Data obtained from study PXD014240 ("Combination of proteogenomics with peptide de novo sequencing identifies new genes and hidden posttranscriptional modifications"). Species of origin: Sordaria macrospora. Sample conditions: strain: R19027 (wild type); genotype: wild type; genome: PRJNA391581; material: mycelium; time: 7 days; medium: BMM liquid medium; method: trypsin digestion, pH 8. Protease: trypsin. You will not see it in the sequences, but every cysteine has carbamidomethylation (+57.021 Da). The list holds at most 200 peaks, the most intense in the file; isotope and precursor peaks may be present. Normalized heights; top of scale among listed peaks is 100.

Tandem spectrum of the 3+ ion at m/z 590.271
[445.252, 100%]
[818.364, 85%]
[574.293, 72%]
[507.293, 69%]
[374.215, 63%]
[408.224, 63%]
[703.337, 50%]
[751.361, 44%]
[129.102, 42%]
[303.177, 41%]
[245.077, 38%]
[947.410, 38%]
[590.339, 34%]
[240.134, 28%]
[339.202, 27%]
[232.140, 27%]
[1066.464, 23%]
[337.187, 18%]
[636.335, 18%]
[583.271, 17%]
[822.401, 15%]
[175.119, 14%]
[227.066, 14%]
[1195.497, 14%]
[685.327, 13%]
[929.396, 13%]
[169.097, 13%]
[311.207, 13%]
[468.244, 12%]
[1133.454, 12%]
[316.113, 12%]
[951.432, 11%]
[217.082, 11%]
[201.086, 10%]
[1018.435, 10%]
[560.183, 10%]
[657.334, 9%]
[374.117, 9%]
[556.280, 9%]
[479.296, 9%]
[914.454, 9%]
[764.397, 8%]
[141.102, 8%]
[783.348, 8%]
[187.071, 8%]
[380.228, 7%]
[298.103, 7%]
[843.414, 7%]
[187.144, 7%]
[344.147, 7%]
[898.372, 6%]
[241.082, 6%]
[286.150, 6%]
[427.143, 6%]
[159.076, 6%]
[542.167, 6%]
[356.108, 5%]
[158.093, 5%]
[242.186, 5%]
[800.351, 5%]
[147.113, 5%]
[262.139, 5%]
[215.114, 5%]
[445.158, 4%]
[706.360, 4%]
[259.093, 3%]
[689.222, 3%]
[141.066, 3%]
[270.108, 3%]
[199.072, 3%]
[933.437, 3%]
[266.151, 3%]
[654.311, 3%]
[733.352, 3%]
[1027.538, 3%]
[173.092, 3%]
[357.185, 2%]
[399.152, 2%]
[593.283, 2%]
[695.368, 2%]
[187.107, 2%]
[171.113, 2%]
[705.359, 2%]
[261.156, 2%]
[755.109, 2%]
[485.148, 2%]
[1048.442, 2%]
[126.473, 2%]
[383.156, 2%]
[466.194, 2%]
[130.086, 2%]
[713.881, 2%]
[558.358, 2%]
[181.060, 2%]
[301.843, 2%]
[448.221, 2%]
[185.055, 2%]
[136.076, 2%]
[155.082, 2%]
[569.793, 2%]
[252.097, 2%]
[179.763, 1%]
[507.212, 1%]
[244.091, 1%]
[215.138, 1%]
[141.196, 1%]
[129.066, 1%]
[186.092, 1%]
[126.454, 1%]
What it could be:
1. PAPAAVEDAEDEEAAAGR (0.99)
Calculated mass: 1767.7911 Da
Intensity explained: 80%
Cleavages seen: 16 of 17
Precursor neutral mass: 1767.791 Da
Order not shown by the fragments: P1-A2
Marked peaks:
- y5, 445.25
- y8, 818.36
- y6, 574.29
- b6, 507.29
- y4, 374.22
- b5, 408.22
- y7, 703.34
- b8, 751.36
- y3, 303.18
- internal ED, 245.08
- y9, 947.41
- internal APA, 240.13
- internal PAAV, 339.20
- y2, 232.14
- b11, 1066.46
- b4, 337.19
- b7, 636.34
- internal PAAVED, 583.27
- b9, 822.40
- y1, 175.12
- internal ED-H2O, 227.07
- y7-H2O, 685.33
- y9-H2O, 929.40
- b2, 169.10
- internal PAAVE, 468.24
- internal EDA, 316.11
- b10, 951.43
- internal ED-CO, 217.08
- internal AE, 201.09
- y10, 1018.44
- internal EDE, 374.12
- y6-H2O, 556.28
- a6, 479.30
- a2, 141.10
- internal DA, 187.07
- a5, 380.23
- internal EDA-H2O, 298.10
- internal VED, 344.15
- internal EE-H2O, 241.08
- y3-NH3, 286.15
- internal DA-CO, 159.08
- internal EDE-H2O, 356.11
- y1-NH3, 158.09
- y8-H2O, 800.35
- y2-NH3, 215.11
- internal EDAE, 445.16
- internal EE, 259.09
- b10-H2O, 933.44
- b3, 266.15
- b8-H2O, 733.35
- internal AE-CO, 173.09
- y4-NH3, 357.19
- internal AV, 171.11
- internal AG, 129.07